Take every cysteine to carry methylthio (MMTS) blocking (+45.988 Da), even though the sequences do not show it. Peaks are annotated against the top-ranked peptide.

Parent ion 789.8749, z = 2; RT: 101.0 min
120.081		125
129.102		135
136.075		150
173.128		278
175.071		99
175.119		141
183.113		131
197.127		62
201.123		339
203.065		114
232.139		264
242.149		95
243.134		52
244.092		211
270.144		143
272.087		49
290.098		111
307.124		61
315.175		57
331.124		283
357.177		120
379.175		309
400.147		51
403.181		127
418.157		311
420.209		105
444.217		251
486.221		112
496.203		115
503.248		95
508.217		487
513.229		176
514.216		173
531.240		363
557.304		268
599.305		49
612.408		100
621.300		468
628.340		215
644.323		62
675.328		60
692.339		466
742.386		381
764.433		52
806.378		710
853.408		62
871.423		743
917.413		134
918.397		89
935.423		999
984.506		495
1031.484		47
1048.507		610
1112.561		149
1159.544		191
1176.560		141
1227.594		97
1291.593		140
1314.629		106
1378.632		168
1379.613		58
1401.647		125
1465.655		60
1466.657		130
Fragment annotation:
y1	175.12
y2	232.14
y3	379.18
y4	508.22
y5	621.30
y6	692.34
y7	806.38
y8	935.42
y9	1048.51
y10	1176.56
y11	1291.59
y12	1378.63
y13	1465.66
b2	201.12
b4	403.18
b5	531.24
b6	644.32
y3-CH4SO	315.18
y4-CH4SO	444.22
y5-CH4SO	557.30
y6-CH4SO	628.34
y7-CH4SO	742.39
y8-CH4SO	871.42
y8-H2O	917.41
y8-NH3	918.40
y9-CH4SO	984.51
y9-NH3	1031.48
y10-CH4SO	1112.56
y10-NH3	1159.54
y11-CH4SO	1227.59
y12-CH4SO	1314.63
y13-CH4SO	1401.65
b2-H2O	183.11
b3-H2O	270.14
b5-H2O	513.23
b5-NH3	514.22
a2	173.13
a5	503.25
int(SS)	175.07
int(SD)	203.07
int(QL)	242.15
int(LE)	243.13
int(DQ)	244.09
int(SSD-H2O)	272.09
int(SSD)	290.10
int(SDQ)	331.12
int(DQL)	357.18
int(SSDQ)	418.16
int(DQLE)	486.22
Candidates:
  ISSDQLENALEM(ox)GR, confident, 99%
Modified residues: oxidation on M12
Formula: C63H107N19O26S
Calculated mass: 1577.7355 Da
Precursor mass error: -0.2 ppm
From protein: Ubiquitin carboxyl-terminal hydrolase 2 (UBP2, Q01476)
Protein's organism: Saccharomyces cerevisiae

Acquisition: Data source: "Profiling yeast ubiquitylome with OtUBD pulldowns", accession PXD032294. The sample material stems from Saccharomyces cerevisiae. Sample conditions: material: whole cell lysate, affinity pulldown eluate; medium: YPD; time: mid-exponential phase. Enzyme: trypsin. Measurements were performed with Q Exactive as the instrument.